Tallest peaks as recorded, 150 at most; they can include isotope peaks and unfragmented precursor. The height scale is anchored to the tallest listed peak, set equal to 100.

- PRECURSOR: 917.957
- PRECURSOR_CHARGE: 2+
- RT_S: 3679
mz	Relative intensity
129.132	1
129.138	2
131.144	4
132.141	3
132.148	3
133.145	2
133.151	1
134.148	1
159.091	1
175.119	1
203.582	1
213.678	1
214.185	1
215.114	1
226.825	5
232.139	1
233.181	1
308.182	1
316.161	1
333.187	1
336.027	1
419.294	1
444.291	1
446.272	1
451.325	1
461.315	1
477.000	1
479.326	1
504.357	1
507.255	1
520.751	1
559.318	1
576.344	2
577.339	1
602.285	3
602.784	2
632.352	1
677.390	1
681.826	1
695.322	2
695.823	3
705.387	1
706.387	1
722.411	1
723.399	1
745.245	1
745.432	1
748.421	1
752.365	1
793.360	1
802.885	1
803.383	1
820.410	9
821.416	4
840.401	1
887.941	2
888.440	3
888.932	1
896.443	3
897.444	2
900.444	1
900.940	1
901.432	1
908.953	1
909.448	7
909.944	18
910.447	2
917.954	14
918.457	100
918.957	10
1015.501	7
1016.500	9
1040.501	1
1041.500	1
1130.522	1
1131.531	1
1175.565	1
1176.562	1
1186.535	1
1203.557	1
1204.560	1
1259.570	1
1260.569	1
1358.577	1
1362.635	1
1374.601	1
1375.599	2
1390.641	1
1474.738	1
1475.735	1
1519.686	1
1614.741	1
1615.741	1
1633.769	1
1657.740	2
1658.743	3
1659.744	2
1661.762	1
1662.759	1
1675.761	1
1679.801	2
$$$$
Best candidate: (+304.21)-RDEDGYYWITGR, probability 99%
Modified residues: a TMTpro tag on the N-terminus
Formula: C76[13C]7H120N20[15N]2O25
Share of listed intensity explained: 33%
Backbone bonds with an ion: 10 of 11
Protein match: Acetyl-coenzyme A synthetase (acsA, A0A150WF00)
Protein's organism: Bdellovibrio bacteriovorus
Precursor neutral mass: 1833.899 Da
Residues the ladder does not order: G5-Y6
Annotation:
reporter ion	129.132
reporter ion	129.138
reporter ion	131.144
reporter ion	132.141
reporter ion	132.148
reporter ion	133.145
reporter ion	133.151
reporter ion	134.148
imm. W	159.091
y1	175.119
y2-NH3	215.114
y2	232.139
y3-NH3	316.161
y3	333.187
y4	446.272
b1	461.315
b6++	520.751
b2-NH3	559.318
b2	576.344
b7++	602.285
b7++ 13C	602.784
y5	632.352
a3	677.390
b8++	695.322
b3	705.387
b3 13C	706.387
b4	820.410
b4 13C	821.416
precursor-H2O++	908.953
precursor-NH3++	909.448
precursor++	917.954
y8	1015.501
y8 13C	1016.500
b6	1040.501
y9	1130.522
a7	1175.565
a7 13C	1176.562
b7-NH3	1186.535
b7	1203.557
b7 13C	1204.560
y10	1259.570
y10 13C	1260.569
y11	1374.601

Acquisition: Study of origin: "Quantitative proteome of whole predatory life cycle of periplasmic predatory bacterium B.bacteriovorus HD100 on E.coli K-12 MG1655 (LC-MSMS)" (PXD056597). Biological source: Bdellovibrio bacteriovorus HD100. Recorded for this sample: strain: HD100 and K-12 MG1655; material: cell pellet; genotype: wild type; medium: Ca/HEPES buffer. For digestion, trypsin was used. Spectra from Orbitrap Fusion Lumos.